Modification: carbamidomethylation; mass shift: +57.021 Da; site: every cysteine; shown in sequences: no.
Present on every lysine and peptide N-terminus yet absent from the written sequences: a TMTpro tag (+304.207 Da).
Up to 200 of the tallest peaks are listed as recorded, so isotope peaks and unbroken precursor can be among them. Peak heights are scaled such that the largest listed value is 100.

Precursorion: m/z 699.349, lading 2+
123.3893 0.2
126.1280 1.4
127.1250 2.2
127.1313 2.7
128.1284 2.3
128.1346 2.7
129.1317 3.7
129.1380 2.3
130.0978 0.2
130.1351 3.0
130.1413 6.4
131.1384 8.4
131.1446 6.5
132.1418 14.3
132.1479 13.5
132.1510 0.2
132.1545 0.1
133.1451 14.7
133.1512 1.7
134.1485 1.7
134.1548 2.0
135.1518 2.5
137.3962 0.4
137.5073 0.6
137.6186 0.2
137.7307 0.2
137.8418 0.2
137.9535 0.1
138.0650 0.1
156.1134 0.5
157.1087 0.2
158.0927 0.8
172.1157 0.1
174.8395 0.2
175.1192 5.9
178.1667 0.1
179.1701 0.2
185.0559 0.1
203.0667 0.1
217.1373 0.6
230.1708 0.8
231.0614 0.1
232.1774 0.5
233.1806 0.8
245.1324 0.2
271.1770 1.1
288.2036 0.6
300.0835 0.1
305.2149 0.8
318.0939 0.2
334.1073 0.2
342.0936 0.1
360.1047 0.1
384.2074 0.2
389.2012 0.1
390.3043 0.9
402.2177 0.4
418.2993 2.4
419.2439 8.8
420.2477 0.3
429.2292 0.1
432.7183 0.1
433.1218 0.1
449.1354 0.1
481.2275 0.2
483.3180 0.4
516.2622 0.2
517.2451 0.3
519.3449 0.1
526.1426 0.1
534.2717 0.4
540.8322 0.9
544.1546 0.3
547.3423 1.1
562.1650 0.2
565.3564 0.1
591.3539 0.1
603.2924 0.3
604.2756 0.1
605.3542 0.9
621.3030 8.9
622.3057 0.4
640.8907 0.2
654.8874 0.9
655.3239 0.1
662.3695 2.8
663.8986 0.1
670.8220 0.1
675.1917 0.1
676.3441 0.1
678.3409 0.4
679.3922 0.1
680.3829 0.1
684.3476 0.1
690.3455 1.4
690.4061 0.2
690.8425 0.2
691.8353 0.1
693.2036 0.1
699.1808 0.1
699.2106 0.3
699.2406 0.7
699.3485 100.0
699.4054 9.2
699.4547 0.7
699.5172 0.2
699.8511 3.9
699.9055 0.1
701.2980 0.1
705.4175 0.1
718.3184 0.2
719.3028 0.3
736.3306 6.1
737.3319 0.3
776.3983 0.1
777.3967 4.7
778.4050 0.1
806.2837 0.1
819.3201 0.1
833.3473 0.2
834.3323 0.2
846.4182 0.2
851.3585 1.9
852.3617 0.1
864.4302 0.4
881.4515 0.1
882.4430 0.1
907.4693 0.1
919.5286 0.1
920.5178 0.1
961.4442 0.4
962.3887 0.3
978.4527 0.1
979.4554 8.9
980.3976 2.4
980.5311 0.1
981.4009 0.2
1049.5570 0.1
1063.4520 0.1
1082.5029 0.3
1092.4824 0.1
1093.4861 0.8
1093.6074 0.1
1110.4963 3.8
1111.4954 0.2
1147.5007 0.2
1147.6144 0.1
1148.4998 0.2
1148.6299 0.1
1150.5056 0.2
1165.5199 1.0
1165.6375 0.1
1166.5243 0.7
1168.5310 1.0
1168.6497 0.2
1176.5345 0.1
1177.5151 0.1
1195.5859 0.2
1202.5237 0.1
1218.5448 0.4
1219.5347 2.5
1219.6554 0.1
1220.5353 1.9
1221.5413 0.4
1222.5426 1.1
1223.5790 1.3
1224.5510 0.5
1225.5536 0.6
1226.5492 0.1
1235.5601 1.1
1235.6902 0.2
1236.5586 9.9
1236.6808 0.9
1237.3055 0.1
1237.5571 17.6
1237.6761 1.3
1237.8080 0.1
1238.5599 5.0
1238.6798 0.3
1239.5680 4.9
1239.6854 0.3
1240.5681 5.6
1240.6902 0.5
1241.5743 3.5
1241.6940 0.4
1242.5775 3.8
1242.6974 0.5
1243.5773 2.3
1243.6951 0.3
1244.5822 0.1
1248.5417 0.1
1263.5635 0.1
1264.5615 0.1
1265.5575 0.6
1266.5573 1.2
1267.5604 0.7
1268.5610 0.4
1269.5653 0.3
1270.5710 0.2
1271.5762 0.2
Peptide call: IEDDSDMIR [confident]
Mods: only the fixed ones
Molecular formula: C51[13C]7H97N13[15N]2O22S
Calculated monoisotopic mass: 1396.6829 Da
Share of listed intensity explained: 72%
Bond coverage: 8 of 8
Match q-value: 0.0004
Organism: Mus musculus
Observed mass: 1396.683 Da
Order not fixed by the main ion series: none
Explained peaks:
mz,ion
126.1280,tag reporter
127.1250,tag reporter
127.1313,tag reporter
128.1284,tag reporter
128.1346,tag reporter
129.1317,tag reporter
129.1380,tag reporter
130.1351,tag reporter
130.1413,tag reporter
131.1384,tag reporter
131.1446,tag reporter
132.1418,tag reporter
132.1479,tag reporter
132.1510,tag reporter
132.1545,tag reporter
133.1451,tag reporter
133.1512,tag reporter
134.1485,tag reporter
134.1548,tag reporter
135.1518,tag reporter
157.1087,y1-H2O
158.0927,y1-NH3
175.1192,y1
185.0559,int. DS-H2O
203.0667,int. DS
217.1373,int. MI-CO
231.0614,int. DD
245.1324,int. MI
271.1770,y2-NH3
288.2036,y2
300.0835,int. DDS-H2O
305.2149,whole tag
318.0939,int. DDS
334.1073,int. SDM
342.0936,int. EDD-H2O
360.1047,int. EDD
390.3043,a1
402.2177,y3-NH3
418.2993,b1
419.2439,y3
420.2477,y3 iso1
433.1218,int. DDSD
449.1354,int. DSDM
516.2622,y4-H2O
517.2451,y4-NH3
519.3449,a2
534.2717,y4
547.3423,b2
603.2924,y5-H2O
604.2756,y5-NH3
621.3030,y5
622.3057,y5 iso1
662.3695,b3
690.3455,p-H2O²⁺
690.8425,p-H2O²⁺ iso1
699.3485,p²⁺
718.3184,y6-H2O
719.3028,y6-NH3
736.3306,y6
737.3319,y6 iso1
777.3967,b4
778.4050,b4 iso1
833.3473,y7-H2O
834.3323,y7-NH3
846.4182,b5-H2O
851.3585,y7
852.3617,y7 iso1
864.4302,b5
961.4442,b6-H2O
962.3887,y8-H2O
979.4554,b6
980.3976,y8
981.4009,y8 iso1
1082.5029,a7
1092.4824,b7-H2O
1110.4963,b7
1111.4954,b7 iso1
1195.5859,a8
1223.5790,b8

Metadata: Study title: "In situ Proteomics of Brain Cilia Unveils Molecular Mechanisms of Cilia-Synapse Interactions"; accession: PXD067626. The sample comes from Mus musculus. The sample: extract: streptavidin-enriched biotinylated proteins; fraction: fraction 1. For digestion, trypsin was used. Fragmentation mode: HCD.